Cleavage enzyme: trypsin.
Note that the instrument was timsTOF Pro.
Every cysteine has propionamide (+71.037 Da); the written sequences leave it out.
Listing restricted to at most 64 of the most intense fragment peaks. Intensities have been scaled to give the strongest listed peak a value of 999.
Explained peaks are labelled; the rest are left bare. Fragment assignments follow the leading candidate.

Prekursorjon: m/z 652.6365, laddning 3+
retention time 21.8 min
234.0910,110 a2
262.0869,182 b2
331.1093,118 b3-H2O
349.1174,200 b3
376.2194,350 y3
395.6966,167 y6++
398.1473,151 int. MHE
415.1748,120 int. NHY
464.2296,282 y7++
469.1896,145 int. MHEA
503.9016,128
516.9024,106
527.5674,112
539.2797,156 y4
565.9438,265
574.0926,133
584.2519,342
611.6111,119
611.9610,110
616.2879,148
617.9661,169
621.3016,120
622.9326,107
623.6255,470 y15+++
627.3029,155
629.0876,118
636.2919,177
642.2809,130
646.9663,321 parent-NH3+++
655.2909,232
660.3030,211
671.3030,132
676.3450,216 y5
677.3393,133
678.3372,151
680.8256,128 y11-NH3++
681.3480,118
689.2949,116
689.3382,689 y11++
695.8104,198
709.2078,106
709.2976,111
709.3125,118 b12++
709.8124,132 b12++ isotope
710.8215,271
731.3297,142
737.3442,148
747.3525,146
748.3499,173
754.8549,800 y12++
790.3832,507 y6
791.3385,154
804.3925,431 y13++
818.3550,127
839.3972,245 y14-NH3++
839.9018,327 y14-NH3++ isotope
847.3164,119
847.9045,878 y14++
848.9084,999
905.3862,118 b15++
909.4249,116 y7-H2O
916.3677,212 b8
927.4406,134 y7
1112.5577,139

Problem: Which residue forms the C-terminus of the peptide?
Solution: It is lysine (K).

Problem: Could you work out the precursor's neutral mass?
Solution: Taking the proton mass 1.00728 off the m/z and then multiplying by 3 gives 1954.888 Da.

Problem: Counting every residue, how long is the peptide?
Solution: It contains 16 residues.

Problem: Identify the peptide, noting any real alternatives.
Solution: SCSVMHEALHNHYTQK
P(correct): 99%
Not ruled out: none found